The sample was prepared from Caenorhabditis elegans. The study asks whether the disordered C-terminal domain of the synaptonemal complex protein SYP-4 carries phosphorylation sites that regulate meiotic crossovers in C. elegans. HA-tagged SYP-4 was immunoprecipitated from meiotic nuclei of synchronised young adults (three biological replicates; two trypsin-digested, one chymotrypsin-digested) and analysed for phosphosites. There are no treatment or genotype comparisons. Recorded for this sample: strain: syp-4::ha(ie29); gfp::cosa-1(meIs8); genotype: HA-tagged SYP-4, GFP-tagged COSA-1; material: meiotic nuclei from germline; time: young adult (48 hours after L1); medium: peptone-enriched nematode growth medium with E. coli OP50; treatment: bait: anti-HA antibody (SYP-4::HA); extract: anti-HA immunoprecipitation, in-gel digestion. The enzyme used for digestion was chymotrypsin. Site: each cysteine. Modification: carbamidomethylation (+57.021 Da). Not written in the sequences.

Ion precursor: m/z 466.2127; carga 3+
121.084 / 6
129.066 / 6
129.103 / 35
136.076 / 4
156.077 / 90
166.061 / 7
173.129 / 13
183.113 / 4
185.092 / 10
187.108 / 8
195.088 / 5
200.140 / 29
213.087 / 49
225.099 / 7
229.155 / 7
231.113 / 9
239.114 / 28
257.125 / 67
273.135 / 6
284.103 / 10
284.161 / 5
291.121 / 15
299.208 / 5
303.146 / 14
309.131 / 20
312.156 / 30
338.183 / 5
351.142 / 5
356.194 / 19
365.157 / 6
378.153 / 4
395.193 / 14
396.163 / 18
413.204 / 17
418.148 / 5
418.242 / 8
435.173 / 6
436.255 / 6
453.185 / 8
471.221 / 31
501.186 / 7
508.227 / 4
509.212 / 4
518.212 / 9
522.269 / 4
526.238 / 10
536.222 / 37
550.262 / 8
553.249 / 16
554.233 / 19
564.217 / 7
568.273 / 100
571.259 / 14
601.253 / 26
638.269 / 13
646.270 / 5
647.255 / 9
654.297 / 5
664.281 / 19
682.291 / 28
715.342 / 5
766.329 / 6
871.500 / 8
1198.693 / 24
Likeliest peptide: GNHSGTQFPDVTH, secure, 99%
PTMs: none | Elemental formula: C59H85N19O21 | Calculated monoisotopic mass: 1395.6167 Da | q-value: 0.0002 | Protein: Malate dehydrogenase, cytoplasmic (mdh-1, Q9UAV5) | Protein positions: 186-198 | Taxon: Caenorhabditis elegans | Specificity: one end was not made by the enzyme
Ions assigned: 568.273 y5, 156.077 y1, 257.125 y2, 213.087 int. PD, 536.222 b6-18, 471.221 y4, 312.156 int. PDV, 682.291 b7, 239.114 y2-18, 309.131 b3, 554.233 b6, 664.281 b7-18, 356.194 y3, 396.163 b4, 413.204 int. PDVT, 291.121 b3-18, 526.238 a6, 185.092 int. PD-28, 453.185 b5, 550.262 y5-18, 225.099 int. HS, 129.066 y2^2+, 435.173 b5-18, 715.342 y6, 654.297 a7, 338.183 y3-18, 378.153 b4-18